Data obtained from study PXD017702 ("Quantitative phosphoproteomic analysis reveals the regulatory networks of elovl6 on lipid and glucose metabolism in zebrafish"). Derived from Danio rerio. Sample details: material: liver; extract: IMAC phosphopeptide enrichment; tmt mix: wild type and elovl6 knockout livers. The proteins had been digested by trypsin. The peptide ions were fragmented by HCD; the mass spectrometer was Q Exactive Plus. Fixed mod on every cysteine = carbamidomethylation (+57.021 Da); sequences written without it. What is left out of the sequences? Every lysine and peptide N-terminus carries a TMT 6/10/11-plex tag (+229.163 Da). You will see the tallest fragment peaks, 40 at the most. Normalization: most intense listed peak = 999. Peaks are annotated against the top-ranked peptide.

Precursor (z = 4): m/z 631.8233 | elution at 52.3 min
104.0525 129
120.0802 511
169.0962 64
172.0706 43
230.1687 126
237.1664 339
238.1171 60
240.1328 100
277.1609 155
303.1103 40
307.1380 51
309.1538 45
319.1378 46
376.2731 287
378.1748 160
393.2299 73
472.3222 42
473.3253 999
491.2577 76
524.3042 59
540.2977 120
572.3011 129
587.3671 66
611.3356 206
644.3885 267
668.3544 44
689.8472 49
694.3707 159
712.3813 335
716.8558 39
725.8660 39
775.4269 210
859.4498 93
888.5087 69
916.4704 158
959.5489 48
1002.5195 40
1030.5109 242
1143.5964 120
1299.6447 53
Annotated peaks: 376.2731 y1; 473.3253 y2; 237.1664 y2++; 587.3671 y3; 644.3885 y4; 775.4269 y5; 888.5087 y6; 959.5489 y7; 393.2299 b1; 540.2977 b2; 611.3356 b3; 712.3813 b4; 859.4498 b5; 916.4704 b6; 1030.5109 b7; 1143.5964 b8; 694.3707 b4-H2O; 1299.6447 b10-H3PO4; 1002.5195 a7; 169.0962 internal PA; 172.0706 internal GN; 240.1328 internal PAA; 303.1103 internal MGN; 319.1378 internal FGN; 104.0525 immonium M; 120.0802 immonium F; 230.1687 tag ion
Candidate peptides: {"YFATFGNLSS(+79.97)PAAIMGNPK": "85%", "YFATFGNLS(+79.97)SPAAIMGNPK": "10%"}
The peaks do not settle the modification site.
Chemical formula: C107[13C]8H177N24[15N]2O33PS; Calculated monoisotopic mass: 2523.2639 Da; Bonds covered: 15 of 18; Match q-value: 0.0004; Precursor neutral mass: 2523.264 Da